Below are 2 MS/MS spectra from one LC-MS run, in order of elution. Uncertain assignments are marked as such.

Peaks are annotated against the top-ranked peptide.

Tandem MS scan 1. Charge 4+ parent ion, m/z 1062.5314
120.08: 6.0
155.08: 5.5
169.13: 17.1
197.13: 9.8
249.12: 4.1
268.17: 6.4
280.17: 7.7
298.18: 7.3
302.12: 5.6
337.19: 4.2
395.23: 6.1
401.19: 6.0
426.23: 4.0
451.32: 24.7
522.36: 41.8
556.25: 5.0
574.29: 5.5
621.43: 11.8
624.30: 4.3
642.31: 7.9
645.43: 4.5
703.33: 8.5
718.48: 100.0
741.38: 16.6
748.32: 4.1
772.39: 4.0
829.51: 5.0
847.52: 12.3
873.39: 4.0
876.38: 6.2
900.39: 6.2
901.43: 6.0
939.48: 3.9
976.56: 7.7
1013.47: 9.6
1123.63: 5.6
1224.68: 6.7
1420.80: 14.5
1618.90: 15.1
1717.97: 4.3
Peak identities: 451.32 = y1 +K(tmtpro); 522.36 = y2 +A; 621.43 = y3 +V; 718.48 = y4 +P; 847.52 = y5 +E; 976.56 = y6 +E; 1123.63 = y7 +F; 1224.68 = y8 +T; 1420.80 = y10 +PV; 1618.90 = y12 +PT; 1717.97 = y13 +V; 748.32 = b7; 876.38 = b8 +Q; 829.51 = y5-H2O; 302.12 = b3-H2O; 401.19 = b4-H2O; 155.08 = int. PG; 169.13 = int. VP-CO; 197.13 = int. VP; 249.12 = int. TF; 268.17 = int. LPG; 280.17 = int. VPT-H2O; 298.18 = int. VPT; 395.23 = int. VPTP; 426.23 = int. PGLSA; 556.25 = int. PAGC(cam)GL; 574.29 = int. PVTFE; 703.33 = int. PVTFEE; 120.08 = Imm-F
Putative peptide: SMTVAEEQPAGC(cam)GLSAGELPGLSASEVPTPVTFEEPVAK(tmtpro) [90%]
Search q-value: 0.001

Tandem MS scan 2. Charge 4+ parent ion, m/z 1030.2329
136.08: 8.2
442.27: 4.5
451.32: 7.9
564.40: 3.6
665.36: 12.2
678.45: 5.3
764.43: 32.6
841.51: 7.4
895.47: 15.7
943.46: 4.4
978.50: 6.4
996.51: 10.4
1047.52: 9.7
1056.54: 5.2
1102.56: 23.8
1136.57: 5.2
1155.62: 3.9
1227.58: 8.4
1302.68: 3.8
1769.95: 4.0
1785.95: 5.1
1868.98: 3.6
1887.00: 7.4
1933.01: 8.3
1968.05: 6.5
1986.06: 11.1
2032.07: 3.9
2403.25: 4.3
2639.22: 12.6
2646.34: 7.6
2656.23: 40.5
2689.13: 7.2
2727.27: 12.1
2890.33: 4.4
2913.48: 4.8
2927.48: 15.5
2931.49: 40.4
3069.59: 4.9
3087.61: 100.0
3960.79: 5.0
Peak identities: 451.32 = y1 +K(tmtpro); 564.40 = y2 +L; 678.45 = y3 +N; 841.51 = y4 +Y; 665.36 = b3 +(tmtpro)-SSW; 764.43 = b4 +V; 895.47 = b5 +M; 996.51 = b6 +T; 1227.58 = b8 +C(cam)A; 2639.22 = y21-H2O; 978.50 = b6-H2O; 136.08 = Imm-Y
Putative peptide: (tmtpro)-SSWVMTC(cam)AYAPSGNYVAC(cam)GGLDNIC(cam)SIYNLK(tmtpro) with a calcium ion in place of two protons (+37.947 Da) (unlocalised) [40%]

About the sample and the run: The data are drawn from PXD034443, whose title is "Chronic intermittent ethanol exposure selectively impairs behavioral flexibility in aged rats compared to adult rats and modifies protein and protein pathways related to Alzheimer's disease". organism=Rattus norvegicus. Recorded for this sample: material: hippocampus; time: young adult (8 weeks old at start); tmt mix: ethanol gavage and water gavage rats; fraction: 13. Protein digestion was performed with trypsin. Instrument | Q Exactive HF.